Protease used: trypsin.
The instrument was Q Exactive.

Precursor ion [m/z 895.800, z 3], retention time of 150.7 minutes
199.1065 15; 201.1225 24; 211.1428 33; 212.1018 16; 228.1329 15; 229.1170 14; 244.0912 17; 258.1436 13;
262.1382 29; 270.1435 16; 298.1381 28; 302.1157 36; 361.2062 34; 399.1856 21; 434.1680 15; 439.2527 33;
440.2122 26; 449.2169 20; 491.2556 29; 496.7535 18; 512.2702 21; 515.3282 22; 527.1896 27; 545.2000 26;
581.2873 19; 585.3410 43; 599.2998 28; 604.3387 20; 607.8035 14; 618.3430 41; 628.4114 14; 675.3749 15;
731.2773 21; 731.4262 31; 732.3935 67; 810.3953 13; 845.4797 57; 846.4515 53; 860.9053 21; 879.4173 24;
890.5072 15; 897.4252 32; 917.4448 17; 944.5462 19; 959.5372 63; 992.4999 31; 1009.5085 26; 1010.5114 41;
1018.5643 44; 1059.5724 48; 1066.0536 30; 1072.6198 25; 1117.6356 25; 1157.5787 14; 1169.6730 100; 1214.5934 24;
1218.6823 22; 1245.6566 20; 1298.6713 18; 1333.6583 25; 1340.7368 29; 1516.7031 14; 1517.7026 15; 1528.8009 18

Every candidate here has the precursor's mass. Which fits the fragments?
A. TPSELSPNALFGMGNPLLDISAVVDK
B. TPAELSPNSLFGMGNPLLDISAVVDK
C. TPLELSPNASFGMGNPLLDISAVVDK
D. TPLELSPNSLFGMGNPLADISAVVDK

TPAELSPNSLFGMGNPLLDISAVVDK, choice B. Compare the matched b and y ions: 17 for A, 22 for B, 16 for C and 7 for D.

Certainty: fairly confident
Identified fragments: 262.1382 y2, 361.2062 y3, 618.3430 y6, 731.4262 y7, 846.4515 y8, 959.5372 y9, 1072.6198 y10, 1169.6730 y11, 585.3410 y11++, 1340.7368 y13, 1528.8009 y15, 199.1065 b2, 270.1435 b3, 399.1856 b4, 512.2702 b5, 599.2998 b6, 810.3953 b8, 897.4252 b9, 1010.5114 b10, 1157.5787 b11, 1214.5934 b12, 1516.7031 b15, 581.2873 b6-H2O, 879.4173 b9-H2O, 992.4999 b10-H2O, 201.1225 internal-LS, 211.1428 internal-PL, 212.1018 internal-PN, 229.1170 internal-LD, 258.1436 internal-SAV, 298.1381 internal-PAE, 439.2527 internal-PLLD, 449.2169 internal-LFGM, 1517.7026 b15 iso1